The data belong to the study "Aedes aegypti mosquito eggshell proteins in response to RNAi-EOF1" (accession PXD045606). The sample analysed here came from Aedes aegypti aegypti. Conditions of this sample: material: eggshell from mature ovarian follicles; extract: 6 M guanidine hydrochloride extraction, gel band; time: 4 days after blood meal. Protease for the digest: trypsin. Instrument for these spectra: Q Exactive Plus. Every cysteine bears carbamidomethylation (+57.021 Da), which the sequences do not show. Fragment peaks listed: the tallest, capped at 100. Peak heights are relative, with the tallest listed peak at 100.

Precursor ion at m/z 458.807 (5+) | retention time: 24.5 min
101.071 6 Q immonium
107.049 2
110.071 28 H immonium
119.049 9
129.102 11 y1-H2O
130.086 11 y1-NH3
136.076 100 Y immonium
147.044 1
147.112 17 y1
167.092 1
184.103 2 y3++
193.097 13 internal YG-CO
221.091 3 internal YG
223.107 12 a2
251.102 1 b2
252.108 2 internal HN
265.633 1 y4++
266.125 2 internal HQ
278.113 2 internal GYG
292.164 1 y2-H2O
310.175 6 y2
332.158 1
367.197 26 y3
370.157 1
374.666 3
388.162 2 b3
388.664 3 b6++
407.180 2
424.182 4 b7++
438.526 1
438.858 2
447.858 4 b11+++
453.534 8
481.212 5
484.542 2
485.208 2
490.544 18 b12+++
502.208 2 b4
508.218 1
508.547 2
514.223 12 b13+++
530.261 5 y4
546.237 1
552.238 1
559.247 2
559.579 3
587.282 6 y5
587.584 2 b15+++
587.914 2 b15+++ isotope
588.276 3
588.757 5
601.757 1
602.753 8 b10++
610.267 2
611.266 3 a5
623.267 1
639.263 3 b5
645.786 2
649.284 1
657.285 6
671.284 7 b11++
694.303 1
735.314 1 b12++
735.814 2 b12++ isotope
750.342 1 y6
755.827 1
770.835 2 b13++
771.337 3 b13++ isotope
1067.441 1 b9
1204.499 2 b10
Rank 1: SYHNHHAYGHHQAYGYGYK, 0.99
Modifications: none | Formula: C105H132N32O28 | Calculated monoisotopic mass: 2288.9889 Da | Share of listed intensity explained: 82% | Cleavages seen: 16 of 18 | Taxon: Aedes aegypti